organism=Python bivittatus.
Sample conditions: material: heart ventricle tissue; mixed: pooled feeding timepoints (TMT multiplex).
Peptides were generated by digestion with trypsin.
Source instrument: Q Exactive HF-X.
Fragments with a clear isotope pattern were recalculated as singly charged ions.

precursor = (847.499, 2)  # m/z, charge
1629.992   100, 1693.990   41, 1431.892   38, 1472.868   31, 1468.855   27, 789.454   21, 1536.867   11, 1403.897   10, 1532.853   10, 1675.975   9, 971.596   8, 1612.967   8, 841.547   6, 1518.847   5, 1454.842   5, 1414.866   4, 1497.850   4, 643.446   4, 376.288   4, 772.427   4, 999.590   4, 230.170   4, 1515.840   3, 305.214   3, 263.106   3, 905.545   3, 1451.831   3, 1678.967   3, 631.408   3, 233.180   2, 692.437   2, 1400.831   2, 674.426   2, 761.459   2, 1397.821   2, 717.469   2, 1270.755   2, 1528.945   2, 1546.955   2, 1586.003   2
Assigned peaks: y2 at 263.106, intact tag at 305.214, a1 at 376.288, y3-CH4SO at 631.408, int PIK[TMTpro] at 643.446, b3 at 674.426, a4 at 761.459, b4-NH3 at 772.427, b4 at 789.454, y5-CH4SO at 841.547, y5 at 905.545, a6 at 971.596, b6 at 999.590, a7 at 1403.897, b7-NH3 at 1414.866, b7 at 1431.892, b8 at 1528.945, parent at 1693.990
Candidate sequences: {"[TMTpro]-VNRDPIK[TMTpro]PM[Oxidation]": "90%", "[TMTpro]-VNRDPIK[TMTpro]P[Oxidation]M": "5%"}
The site of the modification is ambiguous.
Calculated monoisotopic mass: 1692.9842 Da
Intensity explained: 40%
Bonds covered: 5 of 8
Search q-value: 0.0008
Protein match: Titin (TTN, A0A9F5I8Y1)
Location: 15661-15669
Measured neutral mass: 1692.983 Da
Specificity: one end was not made by the enzyme
Stretches of unproven order: V1-R3, P5-I6